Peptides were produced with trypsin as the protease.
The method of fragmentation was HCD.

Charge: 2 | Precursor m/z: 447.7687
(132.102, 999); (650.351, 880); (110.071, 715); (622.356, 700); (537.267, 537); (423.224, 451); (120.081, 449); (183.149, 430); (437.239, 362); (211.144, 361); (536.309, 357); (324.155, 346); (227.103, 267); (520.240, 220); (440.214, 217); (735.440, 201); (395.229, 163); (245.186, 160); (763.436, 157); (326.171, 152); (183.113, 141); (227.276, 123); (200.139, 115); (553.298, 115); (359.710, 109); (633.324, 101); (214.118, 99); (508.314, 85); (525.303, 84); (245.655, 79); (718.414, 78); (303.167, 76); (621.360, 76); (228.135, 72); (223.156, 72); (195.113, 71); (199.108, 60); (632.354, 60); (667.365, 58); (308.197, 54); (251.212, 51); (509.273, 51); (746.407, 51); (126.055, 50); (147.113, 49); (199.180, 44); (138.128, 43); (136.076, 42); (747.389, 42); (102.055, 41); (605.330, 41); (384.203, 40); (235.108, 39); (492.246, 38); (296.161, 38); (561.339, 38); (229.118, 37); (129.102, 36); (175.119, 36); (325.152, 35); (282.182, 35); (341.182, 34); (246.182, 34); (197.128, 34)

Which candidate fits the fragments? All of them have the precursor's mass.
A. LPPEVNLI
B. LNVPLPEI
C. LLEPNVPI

Choice A (LPPEVNLI). The b and y ion matches total 8 for A, 3 for B and 2 for C.

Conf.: almost certain
Labelled peaks:
132.10: y1
650.35: b6
622.36: a6
537.27: internal PPEVN
423.22: internal PPEV
183.15: a2
437.24: b4
211.14: b2
536.31: b5
324.16: internal PPE
440.21: internal PEVN
735.44: a7
245.19: y2
763.44: b7
326.17: internal PEV
553.30: internal PEVNL
633.32: b6-NH3
508.31: a5
667.37: y6-NH3
308.20: b3
746.41: b7-NH3
102.06: imm E